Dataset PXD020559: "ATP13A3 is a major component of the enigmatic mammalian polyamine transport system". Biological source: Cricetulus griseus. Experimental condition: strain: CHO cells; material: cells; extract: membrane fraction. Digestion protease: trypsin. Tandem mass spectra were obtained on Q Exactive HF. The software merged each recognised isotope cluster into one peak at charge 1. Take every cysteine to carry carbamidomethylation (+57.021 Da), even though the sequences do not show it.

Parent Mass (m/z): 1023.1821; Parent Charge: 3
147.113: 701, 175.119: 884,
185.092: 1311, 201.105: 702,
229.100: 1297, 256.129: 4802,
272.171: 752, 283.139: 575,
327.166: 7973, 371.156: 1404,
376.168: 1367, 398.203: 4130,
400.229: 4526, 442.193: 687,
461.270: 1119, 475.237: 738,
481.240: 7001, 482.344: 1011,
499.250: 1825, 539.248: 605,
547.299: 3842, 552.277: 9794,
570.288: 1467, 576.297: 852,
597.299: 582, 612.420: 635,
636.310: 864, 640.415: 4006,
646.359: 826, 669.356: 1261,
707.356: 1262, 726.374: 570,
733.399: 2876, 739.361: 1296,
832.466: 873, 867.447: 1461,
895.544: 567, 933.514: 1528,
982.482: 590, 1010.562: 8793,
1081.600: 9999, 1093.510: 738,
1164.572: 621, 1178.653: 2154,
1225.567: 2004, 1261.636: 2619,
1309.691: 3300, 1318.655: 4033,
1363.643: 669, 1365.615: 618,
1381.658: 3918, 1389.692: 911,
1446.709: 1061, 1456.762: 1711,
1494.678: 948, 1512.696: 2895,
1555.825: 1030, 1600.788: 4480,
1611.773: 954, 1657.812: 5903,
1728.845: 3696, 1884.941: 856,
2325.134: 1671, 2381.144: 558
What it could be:
  RVIISAPSADAPMFVMGVN[+0.9840]QDKYDNSLK (0.85)
  RVIISAPSADAPMFVMGVNQ[+0.9840]DKYDNSLK (0.10)
The doubt is over which residue is modified.
Molecular formula: C134H215N35O43S2; Monoisotopic mass: 3066.5154 Da; Matched intensity: 46%; Neutral mass: 3066.524 Da
Ion assignments (best match): {"1081.600": "b11", "1010.562": "b10", "327.166": "APSA internal", "256.129": "SAP internal", "640.415": "b6", "1381.658": "y12", "1309.691": "b13", "1512.696": "y13", "1178.653": "b12", "1225.567": "y10", "1456.762": "b14", "371.156": "PSAD internal", "376.168": "PMF internal", "739.361": "y6", "461.270": "y4", "1555.825": "b15", "482.344": "b4", "1611.773": "y14", "1494.678": "y13-H2O", "576.297": "y5", "475.237": "PMFV internal", "1093.510": "y9-NH3", "147.113": "y1", "442.193": "PSADA internal", "1363.643": "y12-H2O", "612.420": "a6", "539.248": "PSADAP internal", "982.482": "y8"}